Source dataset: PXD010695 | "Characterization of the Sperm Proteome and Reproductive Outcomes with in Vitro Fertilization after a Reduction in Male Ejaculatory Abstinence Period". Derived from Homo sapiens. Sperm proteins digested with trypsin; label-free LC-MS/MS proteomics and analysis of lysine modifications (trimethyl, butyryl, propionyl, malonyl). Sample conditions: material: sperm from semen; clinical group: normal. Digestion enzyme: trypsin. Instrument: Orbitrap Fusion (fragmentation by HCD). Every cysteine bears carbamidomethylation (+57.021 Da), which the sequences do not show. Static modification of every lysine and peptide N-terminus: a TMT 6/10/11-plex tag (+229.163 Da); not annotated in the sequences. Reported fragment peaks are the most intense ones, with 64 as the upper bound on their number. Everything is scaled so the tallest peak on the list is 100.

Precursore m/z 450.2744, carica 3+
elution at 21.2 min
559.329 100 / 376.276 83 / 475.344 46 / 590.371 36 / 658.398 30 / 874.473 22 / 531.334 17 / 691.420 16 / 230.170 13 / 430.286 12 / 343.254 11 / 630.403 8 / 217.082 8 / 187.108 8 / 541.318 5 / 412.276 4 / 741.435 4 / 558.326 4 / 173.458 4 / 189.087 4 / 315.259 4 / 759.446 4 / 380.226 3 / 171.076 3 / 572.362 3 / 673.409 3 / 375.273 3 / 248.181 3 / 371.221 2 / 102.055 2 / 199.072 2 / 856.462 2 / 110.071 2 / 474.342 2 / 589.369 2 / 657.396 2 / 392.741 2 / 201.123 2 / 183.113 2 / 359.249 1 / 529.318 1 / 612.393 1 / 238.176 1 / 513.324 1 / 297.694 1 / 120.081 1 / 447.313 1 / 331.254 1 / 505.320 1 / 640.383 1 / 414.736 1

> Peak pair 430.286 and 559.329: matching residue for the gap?
The observed gap, 129.043, agrees with the residue mass of glutamate (E), 129.043.

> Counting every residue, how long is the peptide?
It contains 8 residues.

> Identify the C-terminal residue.
Lysine [K].

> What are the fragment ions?
immonium E: 102.055
int VT-H2O: 183.113
int SE-CO: 189.087
int SE-H2O: 199.072
int VT: 201.123
int SE: 217.082
tag ion: 230.170
y2 2+: 238.176
a1: 315.259
b1: 343.254
y1-NH3: 359.249
y1: 376.276
b2-H2O: 412.276
b2: 430.286
y2: 475.344
a3: 531.334
b3-H2O: 541.318
b3: 559.329
y3-H2O: 572.362
y3: 590.371
a4: 630.403
b4-H2O: 640.383
b4: 658.398
y4-H2O: 673.409
y4: 691.420
b5-H2O: 741.435
b5: 759.446
b6-H2O: 856.462
b6: 874.473

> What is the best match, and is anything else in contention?
ISEVTDVK [very strong, 99%]

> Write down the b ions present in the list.
b1, b2, b3, b4, b5 and b6.

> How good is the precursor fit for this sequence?
From the calculated m/z, 450.2745, an error of -0.1 ppm follows.